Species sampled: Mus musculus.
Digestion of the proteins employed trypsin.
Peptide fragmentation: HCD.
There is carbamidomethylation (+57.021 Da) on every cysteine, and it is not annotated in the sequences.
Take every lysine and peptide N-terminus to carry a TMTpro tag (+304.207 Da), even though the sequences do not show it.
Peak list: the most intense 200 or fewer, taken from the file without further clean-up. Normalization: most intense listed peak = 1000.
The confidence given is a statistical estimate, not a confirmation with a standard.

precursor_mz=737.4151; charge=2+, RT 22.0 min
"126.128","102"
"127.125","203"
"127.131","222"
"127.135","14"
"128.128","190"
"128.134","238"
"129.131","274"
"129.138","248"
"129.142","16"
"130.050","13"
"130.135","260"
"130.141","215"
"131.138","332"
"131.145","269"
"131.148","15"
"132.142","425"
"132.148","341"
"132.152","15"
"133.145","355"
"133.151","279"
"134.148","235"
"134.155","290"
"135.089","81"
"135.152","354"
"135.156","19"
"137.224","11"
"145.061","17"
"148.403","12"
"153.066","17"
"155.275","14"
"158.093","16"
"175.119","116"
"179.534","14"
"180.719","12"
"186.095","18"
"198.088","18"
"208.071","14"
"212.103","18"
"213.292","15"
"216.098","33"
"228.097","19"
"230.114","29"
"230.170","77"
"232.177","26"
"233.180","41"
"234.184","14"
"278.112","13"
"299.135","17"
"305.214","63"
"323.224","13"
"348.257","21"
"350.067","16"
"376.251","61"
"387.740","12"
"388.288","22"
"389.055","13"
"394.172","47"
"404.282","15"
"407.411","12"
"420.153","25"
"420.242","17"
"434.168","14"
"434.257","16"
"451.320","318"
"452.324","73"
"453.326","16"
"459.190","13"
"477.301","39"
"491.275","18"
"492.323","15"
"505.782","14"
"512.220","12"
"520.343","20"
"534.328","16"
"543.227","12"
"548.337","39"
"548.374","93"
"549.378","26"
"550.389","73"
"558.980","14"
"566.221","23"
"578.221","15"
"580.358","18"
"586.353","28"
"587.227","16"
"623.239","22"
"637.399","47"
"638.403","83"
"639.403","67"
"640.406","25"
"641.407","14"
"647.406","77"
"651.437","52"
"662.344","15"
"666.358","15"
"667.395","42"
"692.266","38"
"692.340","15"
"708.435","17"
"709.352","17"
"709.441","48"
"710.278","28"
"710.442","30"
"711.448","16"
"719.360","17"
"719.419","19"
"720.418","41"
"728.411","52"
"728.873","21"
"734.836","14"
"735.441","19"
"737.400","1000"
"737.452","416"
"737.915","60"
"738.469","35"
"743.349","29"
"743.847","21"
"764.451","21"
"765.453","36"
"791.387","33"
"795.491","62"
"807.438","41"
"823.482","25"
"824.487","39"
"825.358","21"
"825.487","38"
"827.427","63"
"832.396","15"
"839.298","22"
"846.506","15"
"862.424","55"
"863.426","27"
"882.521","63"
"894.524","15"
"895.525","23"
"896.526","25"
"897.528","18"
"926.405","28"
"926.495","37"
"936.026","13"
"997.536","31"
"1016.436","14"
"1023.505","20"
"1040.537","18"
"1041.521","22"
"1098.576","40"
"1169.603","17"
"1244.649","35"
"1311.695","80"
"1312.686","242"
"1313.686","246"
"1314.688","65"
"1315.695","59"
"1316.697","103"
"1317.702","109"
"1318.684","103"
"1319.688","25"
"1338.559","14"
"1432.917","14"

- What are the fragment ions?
  y1 +K = 451.32; y2 +E = 580.36; y3 +S = 667.40; y4 +C = 827.43; y5 +V = 926.50; y6 +A = 997.54; y7 +T = 1098.58; b1 +A = 376.25; b2 +T = 477.30; b3 +A = 548.34; b4 +V = 647.41; b5 +C = 807.44; b7 +SE = 1023.51; a1 = 348.26; a3 = 520.34; precursor-H2O^2+ = 728.41; whole tag = 305.21; reporter ion = 126.13; reporter ion = 127.13; reporter ion = 127.13; reporter ion = 127.14; reporter ion = 128.13; reporter ion = 128.13; reporter ion = 129.13; reporter ion = 129.14; reporter ion = 129.14; reporter ion = 130.14; reporter ion = 130.14; reporter ion = 131.14; reporter ion = 131.15; reporter ion = 131.15; reporter ion = 132.14; reporter ion = 132.15; reporter ion = 132.15; reporter ion = 133.15; reporter ion = 133.15; reporter ion = 134.15; reporter ion = 134.16; reporter ion = 135.15; reporter ion = 135.16; y1 13C = 452.32; y1 13C2 = 453.33

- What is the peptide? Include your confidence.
  ATAVCSEK 0.99